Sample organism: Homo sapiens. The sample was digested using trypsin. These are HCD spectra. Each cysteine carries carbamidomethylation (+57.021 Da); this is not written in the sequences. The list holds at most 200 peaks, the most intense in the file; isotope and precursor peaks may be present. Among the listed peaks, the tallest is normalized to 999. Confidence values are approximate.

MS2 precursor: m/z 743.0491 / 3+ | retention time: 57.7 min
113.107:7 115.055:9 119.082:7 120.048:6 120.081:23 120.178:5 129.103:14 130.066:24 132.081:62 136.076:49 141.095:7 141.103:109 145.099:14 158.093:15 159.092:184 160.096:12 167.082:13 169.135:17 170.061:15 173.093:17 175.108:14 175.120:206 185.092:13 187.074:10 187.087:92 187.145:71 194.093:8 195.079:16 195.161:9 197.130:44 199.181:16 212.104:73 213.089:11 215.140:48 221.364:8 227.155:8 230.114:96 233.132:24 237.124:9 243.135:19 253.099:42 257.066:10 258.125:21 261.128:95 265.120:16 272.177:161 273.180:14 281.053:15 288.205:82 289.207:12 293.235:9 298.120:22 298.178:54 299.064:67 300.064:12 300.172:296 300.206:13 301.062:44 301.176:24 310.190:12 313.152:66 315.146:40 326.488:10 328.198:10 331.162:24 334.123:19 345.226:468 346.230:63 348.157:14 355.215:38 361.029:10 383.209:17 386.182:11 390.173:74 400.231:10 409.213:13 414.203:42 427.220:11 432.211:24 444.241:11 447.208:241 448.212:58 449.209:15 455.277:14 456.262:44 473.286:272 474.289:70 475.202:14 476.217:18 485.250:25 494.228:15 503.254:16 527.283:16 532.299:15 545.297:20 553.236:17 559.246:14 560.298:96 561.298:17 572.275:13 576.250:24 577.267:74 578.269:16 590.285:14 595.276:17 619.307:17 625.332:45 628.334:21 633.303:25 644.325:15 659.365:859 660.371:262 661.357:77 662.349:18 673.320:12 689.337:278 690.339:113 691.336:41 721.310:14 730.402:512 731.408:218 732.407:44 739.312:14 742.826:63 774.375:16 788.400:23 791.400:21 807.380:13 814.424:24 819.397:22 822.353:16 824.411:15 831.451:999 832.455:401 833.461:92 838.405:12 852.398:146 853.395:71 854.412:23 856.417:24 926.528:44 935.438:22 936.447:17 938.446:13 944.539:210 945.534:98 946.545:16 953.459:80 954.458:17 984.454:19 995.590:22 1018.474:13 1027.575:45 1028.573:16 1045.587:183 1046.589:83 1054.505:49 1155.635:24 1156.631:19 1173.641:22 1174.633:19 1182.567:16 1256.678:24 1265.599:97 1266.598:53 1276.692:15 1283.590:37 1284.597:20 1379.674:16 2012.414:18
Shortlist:
1. LWM[+15.9949]LEYTTQTLTAWQGLR (99%)
Mods: oxidation on M3; Theoretical neutral mass: 2226.1143 Da; Matched intensity: 83%; Backbone bonds with an ion: 16 of 17; Protein's organism: Homo sapiens; Precursor neutral mass: 2226.125 Da; Order not shown by the fragments: L1-W2
Peak labels: 831.451: y(7), 659.365: y(5), 730.402: y(6), 345.226: y(3), 832.455: y(7) 13C, 300.172: b(2), 689.337: b(5), 473.286: y(4), 660.371: y(5) 13C, 447.208: b(3), 731.408: y(6) 13C, 944.539: y(8), 175.120: y(1), 159.092: imm(W), 1045.587: y(9), 272.177: a(2), 852.398: b(6), 690.339: b(5) 13C, 945.534: y(8) 13C, 1265.599: b(10)-H2O, 230.114: internal TQ, 560.298: b(4), 261.128: internal M[+15.9949]L, 833.461: y(7) 13C2, 1046.589: y(9) 13C, 288.205: y(2), 953.459: b(7), 390.173: internal M[+15.9949]LE, 212.104: internal TQ-H2O, 187.145: internal TL-CO, 853.395: b(6) 13C, 474.289: y(4) 13C, 313.152: internal TTQ-H2O, 346.230: y(3) 13C, 448.212: b(3) 13C, 1266.598: b(10)-H2O 13C, 1054.505: b(8), 136.076: imm(Y), 215.140: internal TL, 1027.575: y(9)-H2O, 456.262: y(4)-NH3, 197.130: internal TL-H2O, 926.528: y(8)-H2O, 732.407: y(6) 13C2, 691.336: b(5) 13C2, 315.146: internal WQ, 1283.590: b(10), 485.250: internal WQGL, 331.162: internal TTQ, 301.176: b(2) 13C, 576.250: internal WM[+15.9949]LE, 432.211: internal TTQT, 233.132: internal M[+15.9949]L-CO, 814.424: y(7)-NH3, 1155.635: y(10)-H2O, 1256.678: y(11)-H2O, 788.400: b(6)-CH4SO, 935.438: b(7)-H2O, 1173.641: y(10), 258.125: internal AW, 1284.597: b(10) 13C, 334.123: internal WM[+15.9949], 1156.631: y(10)-H2O 13C, 243.135: internal LE, 383.209: b(3)-CH4SO, 553.236: internal M[+15.9949]LEY, 561.298: b(4) 13C, 173.093: internal TA, 954.458: b(7) 13C, 936.447: b(7)-H2O 13C, 265.120: internal YT, 1028.573: y(9)-H2O 13C, 946.545: y(8) 13C2, 1182.567: b(9), 1379.674: b(11)-NH3, 824.411: a(6), 158.093: y(1)-NH3, 494.228: internal YTTQ, 532.299: a(4), 145.099: internal TA-CO, 455.277: y(4)-H2O, 273.180: a(2) 13C, 160.096: imm(W) 13C, 289.207: y(2) 13C, 386.182: internal AWQ, 328.198: y(3)-NH3, 237.124: internal YT-CO